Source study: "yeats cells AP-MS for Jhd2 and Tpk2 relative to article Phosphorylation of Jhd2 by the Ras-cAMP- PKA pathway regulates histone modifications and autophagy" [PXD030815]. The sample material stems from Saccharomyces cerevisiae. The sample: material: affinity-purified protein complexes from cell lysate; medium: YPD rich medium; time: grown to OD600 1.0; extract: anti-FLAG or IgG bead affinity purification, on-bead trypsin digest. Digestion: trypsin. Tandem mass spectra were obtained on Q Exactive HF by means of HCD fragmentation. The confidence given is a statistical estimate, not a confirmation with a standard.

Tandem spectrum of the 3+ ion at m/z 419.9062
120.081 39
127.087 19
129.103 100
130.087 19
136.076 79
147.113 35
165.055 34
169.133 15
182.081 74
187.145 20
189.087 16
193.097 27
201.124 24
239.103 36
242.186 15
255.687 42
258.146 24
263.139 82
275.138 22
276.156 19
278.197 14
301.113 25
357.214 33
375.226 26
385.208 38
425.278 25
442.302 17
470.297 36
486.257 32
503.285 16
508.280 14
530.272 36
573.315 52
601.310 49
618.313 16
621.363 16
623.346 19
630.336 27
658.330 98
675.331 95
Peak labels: y1-H2O = 129.103 | y1-NH3 = 130.087 | y1 = 147.113 | b2 = 242.186 | y2-H2O = 258.146 | y2 = 276.156 | GDQ internal = 301.113 | b3 = 357.214 | y3 = 375.226 | a4 = 442.302 | b4 = 470.297 | y4-NH3 = 486.257 | y4 = 503.285 | y5 = 618.313 | y6 = 675.331
Call: LKDILGDQVEK [near certain, 99%]
Error: -0.7 ppm | Bonds covered: 9 of 10 | Source protein: ATP-dependent molecular chaperone HSC82 (HSC82, P15108) | Residues: 550-560 | Organism: Saccharomyces cerevisiae | Order not fixed by the main ion series: L1-K2